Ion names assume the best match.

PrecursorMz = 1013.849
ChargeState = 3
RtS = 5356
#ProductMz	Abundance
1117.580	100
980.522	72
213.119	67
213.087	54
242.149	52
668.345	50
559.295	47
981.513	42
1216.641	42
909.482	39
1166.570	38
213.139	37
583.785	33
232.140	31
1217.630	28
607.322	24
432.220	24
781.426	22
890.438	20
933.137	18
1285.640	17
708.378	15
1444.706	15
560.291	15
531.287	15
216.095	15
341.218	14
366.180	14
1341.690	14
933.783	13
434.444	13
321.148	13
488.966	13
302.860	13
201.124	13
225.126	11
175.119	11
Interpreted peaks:
- y1, 175.12
- y2, 232.14
- y4, 432.22
- y5, 531.29
- y6, 668.35
- y7, 781.43
- y8, 909.48
- y9, 980.52
- y10, 1117.58
- y10++, 559.30
- y11, 1216.64
- y25+++, 933.14
- b2, 242.15
- b3, 341.22
- b5, 607.32
- b6, 708.38
- b10, 1166.57
- b10++, 583.79
- b2-NH3, 225.13
- int(TV), 201.12
Possible peptides:
- LQVEHTVTEEITDVDLVHAQIHVAEGR selected as M+1, 0.30

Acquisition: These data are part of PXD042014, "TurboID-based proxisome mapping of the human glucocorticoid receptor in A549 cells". Taxon: Homo sapiens. Experimental condition: strain: A549; material: cells; extract: streptavidin pull-down of biotinylated proteins. The digesting enzyme was trypsin. Instrument = Q Exactive HF; fragmentation = HCD.